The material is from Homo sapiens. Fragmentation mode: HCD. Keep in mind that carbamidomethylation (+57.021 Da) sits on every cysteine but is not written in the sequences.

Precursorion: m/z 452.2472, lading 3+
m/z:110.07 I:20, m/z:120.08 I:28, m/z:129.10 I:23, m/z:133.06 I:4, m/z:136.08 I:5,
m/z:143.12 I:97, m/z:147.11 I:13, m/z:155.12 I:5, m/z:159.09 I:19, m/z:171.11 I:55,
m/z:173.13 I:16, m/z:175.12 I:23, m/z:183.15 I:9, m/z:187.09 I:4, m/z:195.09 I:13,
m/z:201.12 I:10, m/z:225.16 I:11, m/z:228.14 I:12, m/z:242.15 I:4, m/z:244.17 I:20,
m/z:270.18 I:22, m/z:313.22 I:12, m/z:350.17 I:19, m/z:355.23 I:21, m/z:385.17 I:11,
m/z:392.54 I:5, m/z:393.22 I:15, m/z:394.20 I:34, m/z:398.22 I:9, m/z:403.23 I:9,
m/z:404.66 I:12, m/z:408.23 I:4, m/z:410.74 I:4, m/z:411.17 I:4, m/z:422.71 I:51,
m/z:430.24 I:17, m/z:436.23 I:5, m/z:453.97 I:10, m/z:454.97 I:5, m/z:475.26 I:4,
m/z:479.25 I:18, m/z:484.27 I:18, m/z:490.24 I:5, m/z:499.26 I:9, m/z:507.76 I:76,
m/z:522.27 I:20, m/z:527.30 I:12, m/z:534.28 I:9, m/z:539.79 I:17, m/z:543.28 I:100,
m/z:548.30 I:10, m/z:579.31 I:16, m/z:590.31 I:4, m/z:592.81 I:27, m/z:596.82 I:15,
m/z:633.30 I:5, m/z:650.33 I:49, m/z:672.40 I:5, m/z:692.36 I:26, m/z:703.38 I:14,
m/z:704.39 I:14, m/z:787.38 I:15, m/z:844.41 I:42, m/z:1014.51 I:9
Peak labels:
H immonium 110.07
F immonium 120.08
a2+ 143.12
b2+ 171.11
y1+ 175.12
internal GH 195.09
internal VAG 228.14
internal AGL 242.15
b3+ 270.18
y3+ 393.22
y6++ 394.20
y7++ 422.71
internal LGHQ 436.23
y8++ 479.25
y9++ 507.76
y4+ 522.27
y10-H2O++ 534.28
y10++ 543.28
y11++ 592.81
y5-NH3+ 633.30
y5+ 650.33
y6+ 787.38
y7+ 844.41
y9+ 1014.51
Peptide candidates:
* GLVAGLGHQEFAR, 99%
Formula: C60H95N19O17
Precursor mass error: +3.3 ppm
Bonds covered: 10 of 12